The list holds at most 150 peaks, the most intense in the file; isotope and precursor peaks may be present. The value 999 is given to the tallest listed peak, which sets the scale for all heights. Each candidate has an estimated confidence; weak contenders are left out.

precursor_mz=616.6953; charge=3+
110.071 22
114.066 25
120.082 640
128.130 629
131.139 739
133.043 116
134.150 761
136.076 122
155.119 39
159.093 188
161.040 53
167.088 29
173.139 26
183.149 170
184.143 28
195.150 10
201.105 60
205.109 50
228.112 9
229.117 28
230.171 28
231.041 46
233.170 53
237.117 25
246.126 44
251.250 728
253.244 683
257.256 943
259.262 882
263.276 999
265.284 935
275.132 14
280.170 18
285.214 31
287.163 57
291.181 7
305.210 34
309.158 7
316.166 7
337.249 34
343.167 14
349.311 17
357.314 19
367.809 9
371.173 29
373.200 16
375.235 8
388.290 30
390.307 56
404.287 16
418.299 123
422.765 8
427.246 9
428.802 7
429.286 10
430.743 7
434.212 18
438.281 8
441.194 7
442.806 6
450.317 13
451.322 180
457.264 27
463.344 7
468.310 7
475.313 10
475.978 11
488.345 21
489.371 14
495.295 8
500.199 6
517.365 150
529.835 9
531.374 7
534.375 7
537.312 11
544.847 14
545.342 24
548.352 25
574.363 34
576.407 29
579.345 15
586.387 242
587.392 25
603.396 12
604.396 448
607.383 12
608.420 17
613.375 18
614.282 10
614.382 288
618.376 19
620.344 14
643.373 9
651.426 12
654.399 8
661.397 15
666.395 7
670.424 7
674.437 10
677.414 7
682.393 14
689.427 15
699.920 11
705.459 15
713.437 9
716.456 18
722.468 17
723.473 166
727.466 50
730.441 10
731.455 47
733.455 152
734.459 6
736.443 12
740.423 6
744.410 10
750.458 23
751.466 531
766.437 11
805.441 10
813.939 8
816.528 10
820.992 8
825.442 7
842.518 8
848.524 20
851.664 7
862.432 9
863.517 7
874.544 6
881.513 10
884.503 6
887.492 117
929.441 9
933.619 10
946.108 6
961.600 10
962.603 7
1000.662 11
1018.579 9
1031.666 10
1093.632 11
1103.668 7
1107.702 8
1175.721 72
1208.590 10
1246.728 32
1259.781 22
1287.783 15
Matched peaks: 451.322 -> y1 +K(tmtpro) | 614.382 -> y2 +Y | 727.466 -> y3 +I | 887.492 -> y4 +C(cam) | 418.299 -> b1 +(tmtpro)-L | 517.365 -> b2 +V | 604.396 -> b3 +S | 751.466 -> b4 +F | 848.524 -> b5 +P | 961.600 -> b6 +I | 586.387 -> b3-18 | 733.455 -> b4-18 | 390.307 -> a1 | 489.371 -> a2 | 576.407 -> a3 | 723.473 -> a4 | 371.173 -> int PIC(cam) | 120.082 -> imm(F) | 133.043 -> imm(C(cam)) | 136.076 -> imm(Y) | 128.130 -> tag reporter | 131.139 -> tag reporter | 134.150 -> tag reporter | 587.392 -> b3-18+i | 734.459 -> b4-18+i | 962.603 -> b6+i
Best hit: (tmtpro)-LVSFPIC(cam)IYK(tmtpro)
Posterior probability: 0.90
Modifications: a TMTpro tag on the N-terminus, carbamidomethylation on C7 and a TMTpro tag on K10
Precursor mass error: -12.7 ppm
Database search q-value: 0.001
Neutral mass: 1847.064 Da
Order not shown by the fragments: none

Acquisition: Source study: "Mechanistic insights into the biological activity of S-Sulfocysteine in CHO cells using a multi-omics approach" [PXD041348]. The sample derives from Cricetulus griseus. Proteins were subjected to digestion with trypsin. Note that the instrument was timsTOF Pro.